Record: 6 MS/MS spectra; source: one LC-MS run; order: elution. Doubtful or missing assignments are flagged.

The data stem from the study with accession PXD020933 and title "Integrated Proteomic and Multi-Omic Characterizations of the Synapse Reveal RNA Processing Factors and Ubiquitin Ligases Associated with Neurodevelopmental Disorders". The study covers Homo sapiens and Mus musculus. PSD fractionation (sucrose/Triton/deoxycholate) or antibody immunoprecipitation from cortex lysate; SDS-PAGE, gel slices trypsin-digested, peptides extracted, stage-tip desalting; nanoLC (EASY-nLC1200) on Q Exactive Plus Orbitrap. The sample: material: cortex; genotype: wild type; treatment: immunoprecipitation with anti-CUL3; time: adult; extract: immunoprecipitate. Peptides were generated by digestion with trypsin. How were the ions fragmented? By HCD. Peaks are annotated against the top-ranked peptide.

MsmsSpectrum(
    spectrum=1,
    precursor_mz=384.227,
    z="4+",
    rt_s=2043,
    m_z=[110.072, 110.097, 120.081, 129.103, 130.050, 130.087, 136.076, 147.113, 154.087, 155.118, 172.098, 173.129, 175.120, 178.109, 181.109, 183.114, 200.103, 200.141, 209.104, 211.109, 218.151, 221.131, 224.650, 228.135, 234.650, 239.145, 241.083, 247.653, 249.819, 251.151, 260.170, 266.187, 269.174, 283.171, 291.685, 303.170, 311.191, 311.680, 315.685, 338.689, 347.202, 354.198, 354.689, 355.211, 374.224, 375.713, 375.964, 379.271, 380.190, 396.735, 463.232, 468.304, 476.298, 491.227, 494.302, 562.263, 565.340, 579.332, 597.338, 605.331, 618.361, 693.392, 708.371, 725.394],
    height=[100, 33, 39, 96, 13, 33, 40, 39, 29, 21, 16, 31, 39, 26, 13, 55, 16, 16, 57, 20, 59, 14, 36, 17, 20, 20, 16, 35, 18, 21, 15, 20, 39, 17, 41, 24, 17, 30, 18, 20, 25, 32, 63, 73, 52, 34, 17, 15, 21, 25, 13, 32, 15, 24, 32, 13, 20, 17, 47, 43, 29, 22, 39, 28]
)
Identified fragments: y_1 = 147.11; y_2 = 218.15; y_3 = 355.21; y_3(2+) = 178.11; y_4(2+) = 234.65; y_5 = 597.34; y_6 = 725.39; b_1 = 155.12; b_5(2+) = 291.69; y_1-18 = 129.10; y_1-17 = 130.09; y_2-18 = 200.14; y_5-18 = 579.33; y_6-17 = 708.37; y_6-18(2+) = 354.20; y_6-17(2+) = 354.69; b_2-17 = 266.19; b_3-17 = 379.27; b_4-17 = 494.30; b_4-17(2+) = 247.65; b_5-17 = 565.34; b_5-17(2+) = 283.17; b_6-17 = 693.39; b_6-17(2+) = 347.20; b_7-17(2+) = 396.74; internal HA-28 = 181.11; internal AQ = 200.10; internal HA = 209.10; internal QV = 228.14; internal LH = 251.15; imm(H) = 110.07
Best match: [Delta:H(2)C(2)]-KKLDAQVQELHAK 0.90
Bonds covered: 8 of 12; Order not fixed by the main ion series: K2-A5, Q6-V7

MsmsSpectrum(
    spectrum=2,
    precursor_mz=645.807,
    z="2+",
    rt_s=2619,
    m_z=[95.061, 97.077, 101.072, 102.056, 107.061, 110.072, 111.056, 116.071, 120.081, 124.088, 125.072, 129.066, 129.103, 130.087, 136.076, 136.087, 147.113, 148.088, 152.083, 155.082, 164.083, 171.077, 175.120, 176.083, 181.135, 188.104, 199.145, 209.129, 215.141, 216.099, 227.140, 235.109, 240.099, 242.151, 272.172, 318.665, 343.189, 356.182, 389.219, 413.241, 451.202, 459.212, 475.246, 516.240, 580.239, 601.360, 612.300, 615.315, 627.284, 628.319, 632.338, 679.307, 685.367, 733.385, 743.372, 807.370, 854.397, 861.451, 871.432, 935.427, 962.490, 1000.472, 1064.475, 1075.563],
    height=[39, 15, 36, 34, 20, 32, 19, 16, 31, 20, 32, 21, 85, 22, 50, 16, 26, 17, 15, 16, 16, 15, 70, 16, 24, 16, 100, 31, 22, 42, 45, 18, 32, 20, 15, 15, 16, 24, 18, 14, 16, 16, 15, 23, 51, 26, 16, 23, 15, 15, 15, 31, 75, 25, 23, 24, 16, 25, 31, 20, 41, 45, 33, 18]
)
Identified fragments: y_1 = 175.12; y_3 = 451.20; y_4 = 580.24; y_5 = 679.31; y_6 = 807.37; y_7 = 935.43; y_8 = 1064.48; b_2 = 227.14; b_3 = 356.18; b_5 = 612.30; y_4-64 = 516.24; y_5-64 = 615.32; y_6-64 = 743.37; y_7-64 = 871.43; y_7-18(2+) = 459.21; y_8-64 = 1000.47; b_2-18 = 209.13; a_2 = 199.15; imm(Q) = 101.07; imm(E) = 102.06
Best match: [Acetyl]-ALEQQVEEM[Oxidation]R 0.80; something unlisted 0.20

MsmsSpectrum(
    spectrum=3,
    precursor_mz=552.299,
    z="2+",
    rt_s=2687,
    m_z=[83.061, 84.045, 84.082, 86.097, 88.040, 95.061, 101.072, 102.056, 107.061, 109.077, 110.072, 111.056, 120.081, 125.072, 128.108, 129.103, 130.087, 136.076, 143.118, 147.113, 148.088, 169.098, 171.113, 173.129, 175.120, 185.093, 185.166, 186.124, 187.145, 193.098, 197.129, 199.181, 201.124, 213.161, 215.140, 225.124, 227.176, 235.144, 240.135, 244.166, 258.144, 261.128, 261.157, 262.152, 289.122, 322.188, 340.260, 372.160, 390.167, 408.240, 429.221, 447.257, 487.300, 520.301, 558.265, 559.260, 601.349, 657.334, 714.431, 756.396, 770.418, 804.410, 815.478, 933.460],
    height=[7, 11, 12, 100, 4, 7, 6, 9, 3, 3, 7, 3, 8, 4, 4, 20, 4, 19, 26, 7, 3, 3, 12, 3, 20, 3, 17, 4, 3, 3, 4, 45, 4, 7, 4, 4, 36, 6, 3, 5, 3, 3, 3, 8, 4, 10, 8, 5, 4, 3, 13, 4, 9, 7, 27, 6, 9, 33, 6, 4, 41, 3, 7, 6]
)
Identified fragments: y_1 = 175.12; y_4 = 487.30; y_5 = 601.35; y_6 = 714.43; y_7 = 815.48; y_7(2+) = 408.24; b_2 = 289.12; b_3 = 390.17; y_4-18(2+) = 235.14; b_2-64 = 225.12; b_3-18 = 372.16; a_2 = 261.13; precursor-64(2+) = 520.30; imm(K-17) = 84.08; imm(L/I) = 86.10
Best match: [Formyl]-M[Oxidation]LTINPSKR 0.50; something unlisted 0.50

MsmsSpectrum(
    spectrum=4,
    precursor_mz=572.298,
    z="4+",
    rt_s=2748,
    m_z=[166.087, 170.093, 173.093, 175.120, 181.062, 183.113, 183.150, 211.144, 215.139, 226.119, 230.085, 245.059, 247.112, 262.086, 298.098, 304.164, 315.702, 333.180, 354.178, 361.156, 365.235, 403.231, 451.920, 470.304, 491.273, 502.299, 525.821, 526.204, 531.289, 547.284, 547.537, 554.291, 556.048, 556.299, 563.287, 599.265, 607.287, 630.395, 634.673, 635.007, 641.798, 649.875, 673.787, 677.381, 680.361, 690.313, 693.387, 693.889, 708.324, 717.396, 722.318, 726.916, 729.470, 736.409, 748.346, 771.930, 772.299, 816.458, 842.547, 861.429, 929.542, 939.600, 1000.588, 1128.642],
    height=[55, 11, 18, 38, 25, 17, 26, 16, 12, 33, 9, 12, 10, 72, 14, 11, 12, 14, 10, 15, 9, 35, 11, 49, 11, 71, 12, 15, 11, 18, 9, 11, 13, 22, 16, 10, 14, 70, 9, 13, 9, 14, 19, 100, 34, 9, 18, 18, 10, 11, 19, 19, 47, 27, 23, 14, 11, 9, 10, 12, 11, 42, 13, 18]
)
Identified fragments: y_1 = 175.12; y_2 = 304.16; y_3 = 403.23; y_4 = 502.30; y_5 = 630.40; y_5(2+) = 315.70; y_6 = 729.47; y_6(2+) = 365.24; y_7 = 842.55; y_8 = 939.60; y_8(2+) = 470.30; y_11(2+) = 649.88; y_12(2+) = 693.39; y_16(3+) = 634.67; y_17(3+) = 680.36; y_18(4+) = 547.28; b_2 = 247.11; b_11(2+) = 673.79; b_12(2+) = 722.32; y_9-18(2+) = 525.82; b_2-64 = 183.11; precursor-64(4+) = 556.05; y_18(4+) 13C = 547.54; precursor-64(4+) 13C = 556.30; y_16(3+) 13C = 635.01; y_12(2+) 13C = 693.89
Best match: VM[Oxidation]HC[Carbamidomethyl]LDKSTEEPIVKVVER at M+1 0.98
Chemical formula: C97H165N27O32S2; Bonds covered: 13 of 18; Order not fixed by the main ion series: C4-K7, T9-E11

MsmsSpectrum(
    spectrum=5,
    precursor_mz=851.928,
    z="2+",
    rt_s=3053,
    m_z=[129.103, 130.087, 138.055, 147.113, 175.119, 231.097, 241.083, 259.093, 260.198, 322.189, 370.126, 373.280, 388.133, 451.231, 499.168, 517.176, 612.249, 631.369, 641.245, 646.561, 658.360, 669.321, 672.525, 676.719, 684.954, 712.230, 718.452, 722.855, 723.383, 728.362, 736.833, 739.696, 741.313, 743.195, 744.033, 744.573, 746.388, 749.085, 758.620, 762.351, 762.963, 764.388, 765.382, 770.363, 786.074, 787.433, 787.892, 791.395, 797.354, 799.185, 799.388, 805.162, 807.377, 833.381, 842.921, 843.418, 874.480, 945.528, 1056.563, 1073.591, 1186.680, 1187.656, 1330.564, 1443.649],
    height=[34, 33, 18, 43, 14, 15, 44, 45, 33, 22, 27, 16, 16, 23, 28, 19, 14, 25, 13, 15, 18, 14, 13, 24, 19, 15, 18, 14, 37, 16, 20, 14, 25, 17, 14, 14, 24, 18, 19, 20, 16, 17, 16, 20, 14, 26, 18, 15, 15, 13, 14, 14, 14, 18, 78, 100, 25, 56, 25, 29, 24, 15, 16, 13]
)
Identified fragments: y_1 = 147.11; y_2 = 260.20; y_3 = 373.28; y_5 = 631.37; y_6 = 746.39; y_7 = 874.48; y_8 = 945.53; y_9 = 1073.59; y_10 = 1186.68; y_11(2+) = 658.36; b_2 = 259.09; b_3 = 388.13; b_4 = 517.18; b_11 = 1330.56; b_12 = 1443.65; y_1-18 = 129.10; y_1-17 = 130.09; y_9-17 = 1056.56; b_2-18 = 241.08; b_3-18 = 370.13; b_4-18 = 499.17; b_5-18 = 612.25; b_13-17(2+) = 770.36; a_2 = 231.10; precursor-18(2+) = 842.92; precursor-17(2+) = 843.42
Best match: Q[Deamidated]EEELQAKDEELLK 0.99
Chemical formula: C72H119N17O30; Bonds covered: 11 of 13; Order not fixed by the main ion series: Q1-E2

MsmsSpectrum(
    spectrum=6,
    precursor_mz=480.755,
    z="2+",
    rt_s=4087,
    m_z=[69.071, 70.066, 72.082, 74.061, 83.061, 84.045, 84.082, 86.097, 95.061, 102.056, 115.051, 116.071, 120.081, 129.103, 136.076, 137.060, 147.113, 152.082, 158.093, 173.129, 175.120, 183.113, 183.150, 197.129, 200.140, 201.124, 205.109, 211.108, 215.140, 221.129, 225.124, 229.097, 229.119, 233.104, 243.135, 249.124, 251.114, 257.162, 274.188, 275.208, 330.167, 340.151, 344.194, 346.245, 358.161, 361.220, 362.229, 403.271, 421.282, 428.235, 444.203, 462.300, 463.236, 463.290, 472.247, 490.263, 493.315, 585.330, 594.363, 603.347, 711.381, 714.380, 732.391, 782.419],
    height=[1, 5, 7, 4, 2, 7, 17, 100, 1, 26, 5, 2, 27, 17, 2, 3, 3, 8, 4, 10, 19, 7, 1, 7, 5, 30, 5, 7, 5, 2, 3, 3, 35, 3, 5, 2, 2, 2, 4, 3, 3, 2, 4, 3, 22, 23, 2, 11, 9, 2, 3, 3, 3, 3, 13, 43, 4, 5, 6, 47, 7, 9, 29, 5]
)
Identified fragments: y_1 = 175.12; y_2 = 274.19; y_3 = 361.22; y_4 = 490.26; y_5 = 603.35; y_6 = 732.39; b_2 = 229.12; b_3 = 358.16; y_1-17 = 158.09; y_2-17 = 257.16; y_3-17 = 344.19; y_6-18 = 714.38; b_2-18 = 211.11; b_3-18 = 340.15; a_2 = 201.12; a_3 = 330.17; internal IE-28 = 215.14; internal IE-18 = 225.12; internal IE = 243.14; imm(V) = 72.08; imm(E-18) = 84.05; imm(L/I) = 86.10; imm(E) = 102.06
Best match: [Formyl]-SIELESVR 0.75; S[Formyl]IELESVR 0.10